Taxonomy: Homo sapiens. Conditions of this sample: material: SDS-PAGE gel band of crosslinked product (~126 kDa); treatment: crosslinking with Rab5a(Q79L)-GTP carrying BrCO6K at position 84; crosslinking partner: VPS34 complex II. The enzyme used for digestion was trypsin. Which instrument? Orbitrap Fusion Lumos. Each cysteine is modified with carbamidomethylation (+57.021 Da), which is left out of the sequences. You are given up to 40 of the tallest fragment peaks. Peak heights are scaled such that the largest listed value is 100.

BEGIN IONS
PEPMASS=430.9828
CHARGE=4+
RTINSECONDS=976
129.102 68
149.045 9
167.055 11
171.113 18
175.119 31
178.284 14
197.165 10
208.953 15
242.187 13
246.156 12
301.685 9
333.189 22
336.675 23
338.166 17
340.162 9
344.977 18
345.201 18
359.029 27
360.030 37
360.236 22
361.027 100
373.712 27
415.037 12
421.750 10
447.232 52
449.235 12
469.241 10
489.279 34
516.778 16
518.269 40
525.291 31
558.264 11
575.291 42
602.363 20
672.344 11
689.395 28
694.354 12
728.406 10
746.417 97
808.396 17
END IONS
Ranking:
- KLPKNEPQNPGANSAR (0.99)
Modified residues: none; Elemental formula: C72H121N25O24; Precursor mass error: +0.3 ppm; Cleavages seen: 8 of 15; Organism: Homo sapiens; Neutral mass: 1719.902 Da
Fragment matches: 175.119: y1 +R; 246.156: y2 +A; 333.189: y3 +S; 447.232: y4 +N; 518.269: y5 +A; 575.291: y6 +G; 672.344: y7 +P; 336.675: y7^2+; 242.187: b2 +KL; 525.291: b9^2+; 558.264: y6-NH3; 516.778: b9-NH3^2+; 340.162: PQN internal; 469.241: PKNE internal; 694.354: PKNEPQ internal